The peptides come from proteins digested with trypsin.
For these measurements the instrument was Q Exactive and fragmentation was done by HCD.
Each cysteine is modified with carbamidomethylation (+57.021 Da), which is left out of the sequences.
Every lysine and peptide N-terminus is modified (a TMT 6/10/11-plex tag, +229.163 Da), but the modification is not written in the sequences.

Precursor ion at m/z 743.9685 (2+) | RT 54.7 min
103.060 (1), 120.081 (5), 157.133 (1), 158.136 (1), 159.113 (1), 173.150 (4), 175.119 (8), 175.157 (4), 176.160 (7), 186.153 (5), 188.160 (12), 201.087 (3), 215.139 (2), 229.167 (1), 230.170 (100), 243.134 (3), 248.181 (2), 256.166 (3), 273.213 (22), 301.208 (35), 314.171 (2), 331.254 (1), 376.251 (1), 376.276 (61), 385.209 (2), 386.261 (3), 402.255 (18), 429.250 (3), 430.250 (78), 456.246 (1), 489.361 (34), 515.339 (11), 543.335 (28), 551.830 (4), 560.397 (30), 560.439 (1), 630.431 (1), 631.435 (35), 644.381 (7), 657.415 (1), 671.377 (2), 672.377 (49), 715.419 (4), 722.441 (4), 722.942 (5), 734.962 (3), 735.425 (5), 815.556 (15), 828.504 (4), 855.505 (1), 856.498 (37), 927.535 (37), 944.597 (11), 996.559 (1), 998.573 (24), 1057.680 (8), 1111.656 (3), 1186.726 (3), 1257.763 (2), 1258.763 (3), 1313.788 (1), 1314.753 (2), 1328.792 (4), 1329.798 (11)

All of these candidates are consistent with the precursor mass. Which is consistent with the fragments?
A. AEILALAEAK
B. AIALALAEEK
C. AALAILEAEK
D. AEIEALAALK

Answer: D
Matched b and y ions stand at 8 for A, 4 for B, 4 for C and 16 for D.

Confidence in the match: 0.99
Peak annotations: y1 376.28; y2 489.36; y3 560.40; y4 631.44; y6 815.56; y7 944.60; y8 1057.68; y9 1186.73; b1 301.21; b2 430.25; b3 543.34; b4 672.38; b6 856.50; b7 927.54; b8 998.57; b9 1111.66; a1 273.21; a2 402.26; a3 515.34; a4 644.38; a6 828.50; prec-H2O^2 734.96; internal EA 201.09; internal EI-CO 215.14; internal EI 243.13; internal ALA 256.17; internal IEA 314.17; internal EALA 385.21; cleaved tag 230.17